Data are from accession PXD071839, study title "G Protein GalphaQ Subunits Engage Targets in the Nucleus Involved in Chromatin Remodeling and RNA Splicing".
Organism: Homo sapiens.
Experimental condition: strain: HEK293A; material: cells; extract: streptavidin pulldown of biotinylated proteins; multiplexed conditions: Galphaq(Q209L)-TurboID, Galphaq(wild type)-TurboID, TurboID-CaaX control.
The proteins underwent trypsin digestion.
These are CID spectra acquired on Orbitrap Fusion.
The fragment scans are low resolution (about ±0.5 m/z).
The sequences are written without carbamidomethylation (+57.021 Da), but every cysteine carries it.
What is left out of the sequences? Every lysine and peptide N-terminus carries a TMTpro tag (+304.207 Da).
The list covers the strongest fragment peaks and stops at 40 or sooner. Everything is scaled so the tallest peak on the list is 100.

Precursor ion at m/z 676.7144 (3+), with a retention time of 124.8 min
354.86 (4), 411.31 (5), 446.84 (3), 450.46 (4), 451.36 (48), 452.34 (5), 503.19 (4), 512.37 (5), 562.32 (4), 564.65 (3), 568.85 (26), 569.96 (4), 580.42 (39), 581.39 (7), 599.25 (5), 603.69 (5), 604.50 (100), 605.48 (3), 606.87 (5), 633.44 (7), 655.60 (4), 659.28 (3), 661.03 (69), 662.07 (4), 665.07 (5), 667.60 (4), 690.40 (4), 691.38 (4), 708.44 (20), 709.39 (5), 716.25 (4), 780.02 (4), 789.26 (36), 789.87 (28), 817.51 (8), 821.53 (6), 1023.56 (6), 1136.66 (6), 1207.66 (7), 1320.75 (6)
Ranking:
#1 EIMSEEIALQEK: 99%
Modifications: only the fixed ones
Monoisotopic mass: 2027.1106 Da
Error: +5.3 ppm
Bonds covered: 6 of 11
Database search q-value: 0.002
Protein match: NEDD4-binding protein 2 (N4BP2, Q86UW6)
Protein positions: 1495-1506
Observed mass: 2027.121 Da
Stretches of unproven order: E1-E6
Assignments:
354.86 4 y3^2+
411.31 5 y4^2+
446.84 3 y5^2+
450.46 4 ?
451.36 48 y1
452.34 5 y1 13C
503.19 4 ?
512.37 5 b6^2+
562.32 4 y2-18
564.65 3 ?
568.85 26 b7^2+
569.96 4 ?
580.42 39 y2
581.39 7 y2 13C
599.25 5 ?
603.69 5 ?
604.50 100 b8^2+
605.48 3 ?
606.87 5 ?
633.44 7 ?
655.60 4 ?
659.28 3 ?
661.03 69 b9^2+
662.07 4 ?
665.07 5 ?
667.60 4 ?
690.40 4 y3-18
691.38 4 ?
708.44 20 y3
709.39 5 y3 13C
716.25 4 ?
780.02 4 ?
789.26 36 ?
789.87 28 b11^2+
817.51 8 ?
821.53 6 y4
1023.56 6 b6
1136.66 6 b7
1207.66 7 b8
1320.75 6 b9